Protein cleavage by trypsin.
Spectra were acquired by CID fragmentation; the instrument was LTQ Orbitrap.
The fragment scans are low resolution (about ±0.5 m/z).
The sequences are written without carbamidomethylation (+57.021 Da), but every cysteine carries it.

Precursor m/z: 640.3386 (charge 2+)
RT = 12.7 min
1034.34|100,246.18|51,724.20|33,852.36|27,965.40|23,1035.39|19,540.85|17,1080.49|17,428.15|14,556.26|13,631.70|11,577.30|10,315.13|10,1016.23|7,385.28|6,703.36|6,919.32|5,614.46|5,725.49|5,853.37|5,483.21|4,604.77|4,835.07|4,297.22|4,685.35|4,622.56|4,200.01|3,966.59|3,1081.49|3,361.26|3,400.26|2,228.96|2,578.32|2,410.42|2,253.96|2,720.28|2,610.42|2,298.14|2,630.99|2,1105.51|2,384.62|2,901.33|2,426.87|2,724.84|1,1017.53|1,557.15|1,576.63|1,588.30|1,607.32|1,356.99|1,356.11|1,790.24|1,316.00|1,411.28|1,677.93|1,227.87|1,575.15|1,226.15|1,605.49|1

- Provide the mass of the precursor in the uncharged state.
  Mass (neutral) 1278.663 Da, computed as (m/z − 1.00728) × 2.

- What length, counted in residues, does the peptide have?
  It has 11 residues.

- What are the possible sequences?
    AKDIKFSEDAR (99%)

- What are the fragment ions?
  246.18 -> y2; 361.26 -> y3; 577.30 -> y5; 724.20 -> y6; 852.36 -> y7; 965.40 -> y8; 483.21 -> y8++; 1080.49 -> y9; 540.85 -> y9++; 604.77 -> y10++; 200.01 -> b2; 315.13 -> b3; 428.15 -> b4; 556.26 -> b5; 703.36 -> b6; 919.32 -> b8; 1034.34 -> b9; 1105.51 -> b10; 297.22 -> b3-H2O; 685.35 -> b6-H2O; 400.26 -> a4; 557.15 -> b5 iso1; 578.32 -> y5 iso1; 853.37 -> y7 iso1; 966.59 -> y8 iso1; 1035.39 -> b9 iso1; 1081.49 -> y9 iso1

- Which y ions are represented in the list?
  y2, y3, y5, y6, y7, y8, y9 and y10.

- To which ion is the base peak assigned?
  That's b9 at m/z 1034.34, in other words the first 9 residues (AKDIKFSED), charge 1+.

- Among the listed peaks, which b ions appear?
  b2, b3, b4, b5, b6, b8, b9 and b10.

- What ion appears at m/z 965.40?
  m/z 965.40 is assigned as y8, that is, the last 8 residues (IKFSEDAR), charge 1+.